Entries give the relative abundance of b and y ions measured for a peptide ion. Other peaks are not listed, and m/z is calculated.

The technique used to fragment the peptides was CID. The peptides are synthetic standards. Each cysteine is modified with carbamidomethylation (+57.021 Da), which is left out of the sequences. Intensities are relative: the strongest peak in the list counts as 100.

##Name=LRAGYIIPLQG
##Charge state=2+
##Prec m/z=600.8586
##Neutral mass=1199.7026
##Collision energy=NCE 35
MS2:
204.098,5.0 = y2
414.235,59.0 = y4
442.771,2.0 = b8²⁺
499.313,1.0 = b9²⁺
527.319,7.0 = y5
561.314,2.0 = b5
563.343,14.0 = b10²⁺
674.398,8.0 = b6
787.482,100.0 = b7
997.619,8.0 = b9
END

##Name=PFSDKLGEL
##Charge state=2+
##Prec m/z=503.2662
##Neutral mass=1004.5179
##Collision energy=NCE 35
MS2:
245.128,24.0 = b2
261.145,1.0 = y2
318.166,1.0 = y3
332.160,5.0 = b3
431.250,2.0 = y4
437.719,20.0 = b8²⁺
447.187,16.0 = b4
454.740,1.0 = y8²⁺
559.345,6.0 = y5
575.282,3.0 = b5
674.372,8.0 = y6
688.366,5.0 = b6
745.388,3.0 = b7
761.404,100.0 = y7
874.430,6.0 = b8
908.472,22.0 = y8
END

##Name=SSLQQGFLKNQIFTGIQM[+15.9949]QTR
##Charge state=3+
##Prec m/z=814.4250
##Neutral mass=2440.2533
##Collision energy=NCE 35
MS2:
276.167,3.0 = y2
288.155,3.0 = b3
340.163,2.0 = y5²⁺
396.705,2.0 = y6²⁺
404.225,2.0 = y3
416.214,3.0 = b4
425.216,2.0 = y7²⁺
475.740,3.0 = y8²⁺
495.274,3.0 = b9²⁺
544.273,5.0 = b5
549.274,13.0 = y9²⁺
551.261,13.0 = y4
552.296,6.0 = b10²⁺
601.294,3.0 = b6
605.816,2.0 = y10²⁺
616.325,13.0 = b11²⁺
669.845,4.0 = y11²⁺
672.867,18.0 = b12²⁺
679.319,27.0 = y5
726.867,6.0 = y12²⁺
746.401,13.0 = b13²⁺
748.362,15.0 = b7
790.914,10.0 = y13²⁺
792.403,31.0 = y6
796.925,100.0 = b14²⁺
825.436,6.0 = b15²⁺
847.456,7.0 = y14²⁺
849.425,32.0 = y7
861.446,8.0 = b8
881.978,14.0 = b16²⁺
920.991,3.0 = y15²⁺
946.007,8.0 = b17²⁺
949.501,18.0 = y16²⁺
950.472,23.0 = y8
989.541,6.0 = b9
1013.531,12.0 = y17²⁺
1019.525,9.0 = b18²⁺
1077.560,8.0 = y18²⁺
1083.554,10.0 = b19²⁺
1097.541,37.0 = y9
1103.584,4.0 = b10
1134.078,9.0 = b20²⁺
1177.618,2.0 = y20²⁺
1210.625,5.0 = y10
1231.643,4.0 = b11
1338.683,1.0 = y11
1344.727,5.0 = b12
1452.726,2.0 = y12
1491.795,5.0 = b13
END

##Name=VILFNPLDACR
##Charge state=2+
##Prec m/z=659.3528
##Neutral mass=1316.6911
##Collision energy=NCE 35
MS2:
213.160,11.0 = b2
326.244,16.0 = b3
335.150,5.0 = y2
406.187,11.0 = y3
423.200,7.0 = y7²⁺
473.312,10.0 = b4
496.735,1.0 = y8²⁺
521.214,13.0 = y4
553.277,53.0 = y9²⁺
587.355,25.0 = b5
609.819,5.0 = y10²⁺
634.298,3.0 = y5
684.408,1.0 = b6
731.350,100.0 = y6
797.492,4.0 = b7
845.393,65.0 = y7
912.519,6.0 = b8
983.556,3.0 = b9
992.462,41.0 = y8
1105.546,35.0 = y9
1143.587,2.0 = b10
END

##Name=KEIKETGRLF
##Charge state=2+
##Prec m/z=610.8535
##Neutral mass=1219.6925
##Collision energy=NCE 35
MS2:
258.145,7.0 = b2
279.170,2.0 = y2
365.211,3.0 = b6²⁺
371.229,19.0 = b3
393.721,1.0 = b7²⁺
425.743,9.0 = y7²⁺
435.271,3.0 = y3
471.772,6.0 = b8²⁺
482.285,19.0 = y8²⁺
492.293,15.0 = y4
499.324,14.0 = b4
528.314,41.0 = b9²⁺
546.806,27.0 = y9²⁺
593.341,100.0 = y5
628.366,5.0 = b5
722.383,55.0 = y6
729.414,3.0 = b6
850.478,36.0 = y7
942.537,1.0 = b8
963.562,49.0 = y8
1055.621,2.0 = b9
1092.605,10.0 = y9
END

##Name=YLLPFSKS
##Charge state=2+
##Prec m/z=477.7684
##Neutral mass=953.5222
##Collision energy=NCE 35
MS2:
277.155,69.0 = b2
283.153,1.0 = y5²⁺
321.177,1.0 = y3
339.695,7.0 = y6²⁺
390.239,36.0 = b3
425.247,7.0 = b7²⁺
468.245,6.0 = y4
565.298,100.0 = y5
634.360,1.0 = b5
678.382,72.0 = y6
721.392,4.0 = b6
791.466,2.0 = y7
849.487,3.0 = b7
END

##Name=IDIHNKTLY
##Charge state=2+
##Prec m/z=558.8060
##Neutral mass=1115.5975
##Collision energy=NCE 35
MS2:
182.081,8.0 = y1
229.118,5.0 = b2
295.165,9.0 = y2
342.202,2.0 = b3
361.203,2.0 = b6²⁺
388.208,16.0 = y6²⁺
396.213,1.0 = y3
411.727,12.0 = b7²⁺
444.751,85.0 = y7²⁺
468.269,100.0 = b8²⁺
479.261,15.0 = b4
502.264,16.0 = y8²⁺
524.308,6.0 = y4
593.304,7.0 = b5
638.351,25.0 = y5
721.399,16.0 = b6
775.410,23.0 = y6
822.447,16.0 = b7
888.494,4.0 = y7
935.531,14.0 = b8
1003.521,2.0 = y8
END

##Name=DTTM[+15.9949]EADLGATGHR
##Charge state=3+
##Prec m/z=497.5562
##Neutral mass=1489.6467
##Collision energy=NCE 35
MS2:
217.082,10.7 = b2
299.656,14.3 = y6²⁺
356.198,14.3 = y7²⁺
369.199,7.1 = y3
449.230,14.3 = y9²⁺
465.165,7.1 = b4
470.247,21.4 = y4
513.752,21.4 = y10²⁺
587.269,50.0 = y11²⁺
598.306,7.1 = y6
637.793,100.0 = y12²⁺
END

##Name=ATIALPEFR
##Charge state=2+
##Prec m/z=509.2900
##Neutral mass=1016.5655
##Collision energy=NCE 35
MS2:
173.092,3.0 = b2
175.119,3.0 = y1
286.176,4.0 = b3
322.187,3.0 = y2
331.187,2.0 = y5²⁺
357.213,19.0 = b4
423.248,31.0 = y7²⁺
451.230,4.0 = y3
470.297,47.0 = b5
473.771,5.0 = y8²⁺
548.283,100.0 = y4
567.350,1.0 = b6
661.367,33.0 = y5
696.393,1.0 = b7
732.404,29.0 = y6
843.461,2.0 = b8
845.488,10.0 = y7
END

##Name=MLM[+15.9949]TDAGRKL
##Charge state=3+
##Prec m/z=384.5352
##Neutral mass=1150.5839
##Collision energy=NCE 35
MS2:
245.132,9.0 = b2
272.682,47.0 = y5²⁺
392.167,1.0 = b3
454.237,97.0 = y8²⁺
473.319,2.0 = y4
510.779,100.0 = y9²⁺
544.357,4.0 = y5
608.242,8.0 = b5
END

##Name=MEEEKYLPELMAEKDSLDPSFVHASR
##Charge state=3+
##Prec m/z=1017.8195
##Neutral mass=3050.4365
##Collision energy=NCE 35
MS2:
390.133,2.0 = b3
450.738,2.0 = y8²⁺
470.247,4.0 = y4
519.176,4.0 = b4
569.315,3.0 = y5
647.271,3.0 = b5
716.384,2.0 = y6
729.870,4.0 = y13²⁺
803.416,2.0 = y7
810.334,6.0 = b6
829.910,1.0 = y15²⁺
895.431,4.0 = y16²⁺
900.469,100.0 = y8
918.923,4.0 = b15²⁺
923.418,17.0 = b7
951.973,3.0 = y17²⁺
962.439,4.0 = b16²⁺
1065.020,22.0 = y19²⁺
1076.495,52.0 = b18²⁺
1121.562,10.0 = y20²⁺
1128.580,3.0 = y10
1149.513,2.0 = b9
1203.094,17.0 = y21²⁺
1215.612,9.0 = y11
1262.597,3.0 = b10
1267.141,2.0 = y22²⁺
1291.606,2.0 = b22²⁺
1330.639,8.0 = y12
1331.663,7.0 = y23²⁺
1393.638,2.0 = b11
1395.654,3.0 = b24²⁺
1458.734,2.0 = y13
1464.675,2.0 = b12
1587.776,1.0 = y14
1593.718,3.0 = b13
1721.812,1.0 = b14
END

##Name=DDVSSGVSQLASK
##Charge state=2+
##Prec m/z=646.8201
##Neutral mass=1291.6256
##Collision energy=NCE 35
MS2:
231.061,6.0 = b2
234.145,18.0 = y2
305.182,16.0 = y3
317.182,1.0 = y6²⁺
330.130,30.0 = b3
366.716,1.0 = y7²⁺
395.227,1.0 = y8²⁺
417.162,19.0 = b4
418.266,26.0 = y4
438.743,2.0 = y9²⁺
482.259,7.0 = y10²⁺
504.194,7.0 = b5
531.793,38.0 = y11²⁺
546.325,21.0 = y5
561.215,14.0 = b6
589.307,11.0 = y12²⁺
633.357,100.0 = y6
660.284,30.0 = b7
732.425,22.0 = y7
747.316,15.0 = b8
789.446,65.0 = y8
875.374,11.0 = b9
876.479,60.0 = y9
963.511,100.0 = y10
988.458,21.0 = b10
1059.495,46.0 = b11
1062.579,8.0 = y11
1146.527,16.0 = b12
END

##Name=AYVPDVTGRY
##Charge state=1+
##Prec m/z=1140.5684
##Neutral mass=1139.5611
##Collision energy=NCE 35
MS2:
395.204,5.0 = y3
496.251,5.0 = y4
546.256,3.0 = b5
595.320,100.0 = y5
645.324,5.0 = b6
710.347,5.0 = y6
746.372,3.0 = b7
807.400,17.0 = y7
959.495,49.0 = b9
END